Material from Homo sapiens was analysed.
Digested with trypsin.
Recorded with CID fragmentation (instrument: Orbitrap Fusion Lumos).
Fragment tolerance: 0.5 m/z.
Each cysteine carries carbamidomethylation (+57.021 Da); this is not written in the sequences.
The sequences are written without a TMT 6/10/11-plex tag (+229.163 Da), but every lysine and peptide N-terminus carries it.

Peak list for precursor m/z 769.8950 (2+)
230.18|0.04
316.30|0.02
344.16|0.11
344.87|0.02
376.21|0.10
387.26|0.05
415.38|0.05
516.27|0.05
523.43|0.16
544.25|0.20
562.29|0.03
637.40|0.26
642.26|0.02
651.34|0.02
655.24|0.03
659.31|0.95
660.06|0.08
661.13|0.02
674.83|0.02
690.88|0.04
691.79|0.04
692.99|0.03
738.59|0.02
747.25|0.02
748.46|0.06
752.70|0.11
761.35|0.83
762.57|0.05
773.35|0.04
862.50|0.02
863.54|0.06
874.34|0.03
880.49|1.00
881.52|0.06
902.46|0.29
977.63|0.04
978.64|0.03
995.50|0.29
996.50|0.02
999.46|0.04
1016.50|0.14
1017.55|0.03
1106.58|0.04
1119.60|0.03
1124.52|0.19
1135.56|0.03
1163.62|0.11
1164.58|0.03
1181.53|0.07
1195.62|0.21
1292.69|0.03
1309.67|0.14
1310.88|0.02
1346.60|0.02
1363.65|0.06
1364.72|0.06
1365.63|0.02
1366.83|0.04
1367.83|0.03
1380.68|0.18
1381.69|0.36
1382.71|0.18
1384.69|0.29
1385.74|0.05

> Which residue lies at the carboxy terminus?
The residue is lysine (K).

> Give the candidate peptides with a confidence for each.
NAEDNENFK (confidence 99%)

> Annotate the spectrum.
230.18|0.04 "n/a"
316.30|0.02 "a1+"
344.16|0.11 "b1+"
344.87|0.02 "n/a"
376.21|0.10 "y1+"
387.26|0.05 "a2+"
415.38|0.05 "b2+"
516.27|0.05 "a3+"
523.43|0.16 "y2+"
544.25|0.20 "b3+"
562.29|0.03 "n/a"
637.40|0.26 "y3+"
642.26|0.02 "b4-NH3+"
651.34|0.02 "n/a"
655.24|0.03 "n/a"
659.31|0.95 "b4+"
660.06|0.08 "n/a"
661.13|0.02 "n/a"
674.83|0.02 "n/a"
690.88|0.04 "n/a"
691.79|0.04 "n/a"
692.99|0.03 "n/a"
738.59|0.02 "n/a"
747.25|0.02 "n/a"
748.46|0.06 "y4-H2O+"
752.70|0.11 "n/a"
761.35|0.83 "n/a"
762.57|0.05 "n/a"
773.35|0.04 "b5+"
862.50|0.02 "y5-H2O+"
863.54|0.06 "y5-NH3+"
874.34|0.03 "n/a"
880.49|1.00 "y5+"
881.52|0.06 "y5+ isotope"
902.46|0.29 "b6+"
977.63|0.04 "y6-H2O+"
978.64|0.03 "y6-H2O+ isotope"
995.50|0.29 "y6+"
996.50|0.02 "y6+ isotope"
999.46|0.04 "b7-NH3+"
1016.50|0.14 "b7+"
1017.55|0.03 "b7+ isotope"
1106.58|0.04 "y7-H2O+"
1119.60|0.03 "n/a"
1124.52|0.19 "y7+"
1135.56|0.03 "a8+"
1163.62|0.11 "b8+"
1164.58|0.03 "b8+ isotope"
1181.53|0.07 "n/a"
1195.62|0.21 "y8+"
1292.69|0.03 "n/a"
1309.67|0.14 "n/a"
1310.88|0.02 "n/a"
1346.60|0.02 "n/a"
1363.65|0.06 "n/a"
1364.72|0.06 "n/a"
1365.63|0.02 "n/a"
1366.83|0.04 "n/a"
1367.83|0.03 "n/a"
1380.68|0.18 "n/a"
1381.69|0.36 "n/a"
1382.71|0.18 "n/a"
1384.69|0.29 "n/a"
1385.74|0.05 "n/a"

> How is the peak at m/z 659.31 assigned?
At m/z 659.31: b4+, corresponding to the first 4 residues (NAED), charge 1+.

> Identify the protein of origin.
CXXC motif containing zinc binding protein (CZIB, Q9NWV4), residues 87 to 95.